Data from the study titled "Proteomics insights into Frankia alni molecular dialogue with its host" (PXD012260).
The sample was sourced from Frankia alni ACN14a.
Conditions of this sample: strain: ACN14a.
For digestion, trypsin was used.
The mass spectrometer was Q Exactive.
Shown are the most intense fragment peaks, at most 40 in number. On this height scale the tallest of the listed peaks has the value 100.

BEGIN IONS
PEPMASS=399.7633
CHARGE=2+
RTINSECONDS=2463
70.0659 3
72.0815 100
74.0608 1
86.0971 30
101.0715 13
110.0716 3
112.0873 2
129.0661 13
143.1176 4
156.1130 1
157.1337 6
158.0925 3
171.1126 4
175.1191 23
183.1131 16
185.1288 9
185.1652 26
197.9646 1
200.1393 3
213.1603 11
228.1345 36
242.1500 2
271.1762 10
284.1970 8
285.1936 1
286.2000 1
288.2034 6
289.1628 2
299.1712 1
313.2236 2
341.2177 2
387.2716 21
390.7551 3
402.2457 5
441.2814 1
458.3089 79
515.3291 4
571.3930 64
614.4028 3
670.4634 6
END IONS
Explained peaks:
immonium V	72.0815
immonium L/I	86.0971
a2	101.0715
immonium R-NH3	112.0873
b2	129.0661
internal-AV-CO	143.1176
internal-LA-CO	157.1337
y1-NH3	158.0925
internal-AV	171.1126
y1	175.1191
internal-LA	185.1288
internal-VL-CO	185.1652
a3	200.1393
internal-VL	213.1603
b3	228.1345
y2-NH3	271.1762
internal-AVL	284.1970
y5^2+	286.2000
y2	288.2034
a4	313.2236
b4	341.2177
y3	387.2716
parent-H2O^2+	390.7551
y4-NH3	441.2814
y4	458.3089
y5	571.3930
y6	670.4634
Suggested sequence: GAVLAVLR
Posterior probability: 99%
Error: -0.3 ppm | Share of listed intensity explained: 92% | Cleavages seen: 6 of 7 | Measured neutral mass: 797.512 Da | Order taken from the database: G1-A2